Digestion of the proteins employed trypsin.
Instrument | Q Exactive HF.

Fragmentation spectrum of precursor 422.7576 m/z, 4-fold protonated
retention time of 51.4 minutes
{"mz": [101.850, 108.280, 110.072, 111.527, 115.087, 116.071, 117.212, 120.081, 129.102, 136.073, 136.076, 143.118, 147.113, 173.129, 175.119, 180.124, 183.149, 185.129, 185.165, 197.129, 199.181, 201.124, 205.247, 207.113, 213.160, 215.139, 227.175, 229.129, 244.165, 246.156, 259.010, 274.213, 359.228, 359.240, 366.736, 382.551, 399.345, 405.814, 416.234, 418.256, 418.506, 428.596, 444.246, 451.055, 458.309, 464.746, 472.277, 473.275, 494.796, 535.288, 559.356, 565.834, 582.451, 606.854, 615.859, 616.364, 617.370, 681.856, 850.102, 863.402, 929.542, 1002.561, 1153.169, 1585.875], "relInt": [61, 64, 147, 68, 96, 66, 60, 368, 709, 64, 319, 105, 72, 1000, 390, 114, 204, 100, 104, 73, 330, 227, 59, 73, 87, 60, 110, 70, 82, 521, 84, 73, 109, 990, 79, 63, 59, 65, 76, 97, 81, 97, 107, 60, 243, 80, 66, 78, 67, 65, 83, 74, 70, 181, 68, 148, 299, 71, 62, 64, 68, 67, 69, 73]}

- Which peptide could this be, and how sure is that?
  1) SIKDYKPILATVIAR (prob. 99%)

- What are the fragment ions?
  a2 173.129 | y3 359.240 | y2 246.156 | y1 175.119 | internal IL-CO 199.181 | immonium Y 136.076 | y4 458.309 | b2 201.124 | b11-H2O^2 606.854 | y3^2 180.124 | internal IL 227.175 | b4 444.246 | internal VI-CO 185.165 | internal LA 185.129 | p-H2O^4 418.256 | internal VI 213.160 | y5 559.356 | p-NH3^4 418.506 | b8^2 473.275 | y2-NH3 229.129 | b11^2 615.859 | internal KDYK 535.288

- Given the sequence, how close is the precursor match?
  The expected m/z is 422.7581, making the error -1.2 ppm.

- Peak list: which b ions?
  b2, b4, b8 and b11.

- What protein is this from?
  Cell shape-determining protein MreC (mreC, Q01466), residues 108 to 122.